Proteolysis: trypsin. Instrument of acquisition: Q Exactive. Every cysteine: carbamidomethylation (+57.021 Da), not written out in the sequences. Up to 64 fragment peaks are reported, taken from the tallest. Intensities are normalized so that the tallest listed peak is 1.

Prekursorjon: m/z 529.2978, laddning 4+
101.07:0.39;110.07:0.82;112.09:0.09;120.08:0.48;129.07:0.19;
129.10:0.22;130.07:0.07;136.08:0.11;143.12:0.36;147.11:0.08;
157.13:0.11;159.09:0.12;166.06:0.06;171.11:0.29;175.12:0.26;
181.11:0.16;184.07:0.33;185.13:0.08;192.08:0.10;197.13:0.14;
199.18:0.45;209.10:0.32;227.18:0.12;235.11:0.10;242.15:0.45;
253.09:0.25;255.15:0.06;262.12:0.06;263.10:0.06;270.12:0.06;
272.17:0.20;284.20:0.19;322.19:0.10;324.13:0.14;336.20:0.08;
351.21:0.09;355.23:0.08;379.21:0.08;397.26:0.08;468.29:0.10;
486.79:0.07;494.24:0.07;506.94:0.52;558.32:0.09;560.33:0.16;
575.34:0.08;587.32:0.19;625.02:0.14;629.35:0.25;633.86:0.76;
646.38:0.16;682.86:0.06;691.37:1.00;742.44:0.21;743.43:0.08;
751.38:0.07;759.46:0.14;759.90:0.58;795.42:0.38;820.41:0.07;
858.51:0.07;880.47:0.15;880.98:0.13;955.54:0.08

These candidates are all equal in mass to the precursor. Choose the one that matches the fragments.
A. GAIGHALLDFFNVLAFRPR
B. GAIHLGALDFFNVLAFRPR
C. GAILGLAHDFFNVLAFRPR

C, which is GAILGLAHDFFNVLAFRPR.

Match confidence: very high, 99%
Identified fragments: 175.12 y1; 272.17 y2; 575.34 y4; 646.38 y5; 759.46 y6; 486.79 y8++; 560.33 y9++; 633.86 y10++; 691.37 y11++; 759.90 y12++; 506.94 y12+++; 795.42 y13++; 880.47 y15++; 587.32 y15+++; 625.02 y16+++; 129.07 b2; 242.15 b3; 355.23 b4; 255.15 y2-NH3; 558.32 y4-NH3; 629.35 y5-NH3; 742.44 y6-NH3; 955.54 y8-NH3; 682.86 y11-NH3++; 751.38 y12-NH3++; 101.07 a2; 143.12 int(LG-CO); 157.13 int(AI-CO); 171.11 int(LG); 181.11 int(AH-CO); 185.13 int(AI); 199.18 int(IL-CO); 209.10 int(AH); 227.18 int(IL); 235.11 int(DF-CO); 253.09 int(HD); 262.12 int(FN); 263.10 int(DF); 284.20 int(ILG); 322.19 int(LAH); 324.13 int(AHD); 379.21 int(GLAH); 110.07 immonium H; 112.09 immonium R-NH3; 120.08 immonium F